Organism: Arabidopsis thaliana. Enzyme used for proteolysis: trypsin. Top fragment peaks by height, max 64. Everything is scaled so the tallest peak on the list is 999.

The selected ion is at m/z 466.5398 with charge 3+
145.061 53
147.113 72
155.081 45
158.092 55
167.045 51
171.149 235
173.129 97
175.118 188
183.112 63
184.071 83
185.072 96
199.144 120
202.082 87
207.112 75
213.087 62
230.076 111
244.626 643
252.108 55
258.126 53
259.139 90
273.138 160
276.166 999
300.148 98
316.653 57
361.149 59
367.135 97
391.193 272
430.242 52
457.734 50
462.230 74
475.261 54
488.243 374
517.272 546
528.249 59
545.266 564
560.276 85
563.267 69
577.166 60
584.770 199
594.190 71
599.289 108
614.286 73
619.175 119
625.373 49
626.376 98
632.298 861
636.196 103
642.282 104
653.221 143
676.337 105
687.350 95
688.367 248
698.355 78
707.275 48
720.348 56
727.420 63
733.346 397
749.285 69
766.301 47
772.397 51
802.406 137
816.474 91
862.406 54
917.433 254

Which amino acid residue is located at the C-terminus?
R, that is, arginine.

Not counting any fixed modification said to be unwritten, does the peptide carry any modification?
Yes. Present: deamidation on N6.

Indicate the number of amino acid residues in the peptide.
It contains 14 residues.

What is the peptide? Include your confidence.
NDGGHN(deam)GISGPDTR (prob. 99%)

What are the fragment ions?
145.06: internal SG, 155.08: internal GP, 158.09: y1-NH3, 175.12: y1, 202.08: a2, 213.09: internal PD, 230.08: b2, 244.63: y4++, 252.11: internal GGH, 259.14: y2-NH3, 273.14: y5++, 276.17: y2, 316.65: y6++, 367.14: internal DGGH, 391.19: y3, 488.24: y4, 545.27: y5, 584.77: y12++, 614.29: y6-H2O, 632.30: y6, 636.20: b7-NH3, 642.28: y13++, 653.22: b7, 749.29: b8-NH3, 802.41: y8, 917.43: y9

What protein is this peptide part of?
RRM domain-containing protein (AN1_LOCUS1429, A0A654EBF5), residues 96 to 109; the same sequence is also encoded elsewhere (other genes: 1).

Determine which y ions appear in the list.
y1, y2, y3, y4, y5, y6, y8, y9, y12 and y13.

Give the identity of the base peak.
The signal at m/z 276.166 is annotated y2: the last 2 residues (TR), charge 1+.